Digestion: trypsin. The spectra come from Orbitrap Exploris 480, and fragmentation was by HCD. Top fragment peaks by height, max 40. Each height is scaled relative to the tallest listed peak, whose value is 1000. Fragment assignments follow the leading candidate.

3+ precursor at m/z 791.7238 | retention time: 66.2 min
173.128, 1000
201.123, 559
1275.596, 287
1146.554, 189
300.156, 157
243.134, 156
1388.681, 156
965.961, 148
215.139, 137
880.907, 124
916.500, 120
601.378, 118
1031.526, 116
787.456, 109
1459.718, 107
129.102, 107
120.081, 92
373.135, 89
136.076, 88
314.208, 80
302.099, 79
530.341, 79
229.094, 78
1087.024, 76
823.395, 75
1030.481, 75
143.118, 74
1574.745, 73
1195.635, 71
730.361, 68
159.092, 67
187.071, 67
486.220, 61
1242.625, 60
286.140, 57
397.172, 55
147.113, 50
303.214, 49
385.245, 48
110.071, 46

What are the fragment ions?
173.13 a2; 201.12 b2; 1275.60 y10; 1146.55 y9; 300.16 int. LEG; 243.13 int. LE; 1388.68 y11; 965.96 y17^2+; 215.14 int. LE-CO; 880.91 y15^2+; 916.50 y7; 601.38 y5; 1031.53 y8; 787.46 y6; 1459.72 y12; 129.10 y1-H2O; 373.14 int. DADA; 314.21 b3; 302.10 int. DAD; 530.34 y4; 1087.02 y19^2+; 823.40 y14^2+; 1030.48 y18^2+; 1574.75 y13; 730.36 y12^2+; 159.09 immonium W; 187.07 int. EG; 286.14 int. GID; 147.11 y1; 303.21 y2

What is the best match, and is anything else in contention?
TVLEGIDADALEDDEWANLRK
Est. probability: 99%

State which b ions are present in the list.
b2 and b3.